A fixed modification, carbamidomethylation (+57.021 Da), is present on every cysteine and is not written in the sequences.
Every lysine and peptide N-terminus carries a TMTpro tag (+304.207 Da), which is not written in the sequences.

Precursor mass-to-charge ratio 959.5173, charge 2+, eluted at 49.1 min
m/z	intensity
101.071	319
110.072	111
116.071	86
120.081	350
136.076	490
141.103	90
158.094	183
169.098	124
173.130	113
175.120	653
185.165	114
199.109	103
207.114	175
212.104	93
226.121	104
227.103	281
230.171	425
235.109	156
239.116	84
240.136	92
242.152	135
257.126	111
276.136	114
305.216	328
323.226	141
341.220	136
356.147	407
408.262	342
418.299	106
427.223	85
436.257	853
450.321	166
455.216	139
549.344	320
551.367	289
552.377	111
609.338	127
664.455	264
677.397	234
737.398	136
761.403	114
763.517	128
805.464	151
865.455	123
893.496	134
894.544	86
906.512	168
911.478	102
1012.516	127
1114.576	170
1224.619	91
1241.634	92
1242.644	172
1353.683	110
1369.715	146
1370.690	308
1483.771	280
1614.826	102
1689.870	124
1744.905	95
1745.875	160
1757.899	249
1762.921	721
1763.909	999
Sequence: MIQQTFQQYASLR
Match confidence: very high, 99%
Formula: C79[13C]7H137N21[15N]2O24S | Calculated monoisotopic mass: 1917.0103 Da | Bonds covered: 9 of 12 | Protein: Protein-tyrosine kinase 2-beta (Ptk2b, Q9QVP9) | Protein positions: 230-242 | Protein's organism: Mus musculus | Measured neutral mass: 1917.020 Da | Residues the ladder does not order: Y9-L12
Peak annotations:
mz,ion
101.071,imm(Q)
120.081,imm(F)
136.076,imm(Y)
158.094,y1-NH3+
175.120,y1+
305.216,intact tag
408.262,a1+
436.257,b1+
549.344,b2+
609.338,y5+
677.397,b3+
737.398,y6+
805.464,b4+
865.455,y7+
906.512,b5+
1012.516,y8+
1224.619,y10-NH3+
1241.634,y10+

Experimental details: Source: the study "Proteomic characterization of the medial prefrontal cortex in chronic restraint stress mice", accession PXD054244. Species: Mus musculus. Chronic restraint stress was used to model depression in mice, and proteins of the medial prefrontal cortex were compared between stressed and control mice by TMT-labelled quantitative proteomics. Differential proteins were analysed for functional enrichment, pointing to synaptic function, autophagy and Wnt2b/beta-catenin signalling. Experimental condition: material: medial prefrontal cortex. Cleavage enzyme: trypsin. Mass spectrometer: Orbitrap Fusion Lumos.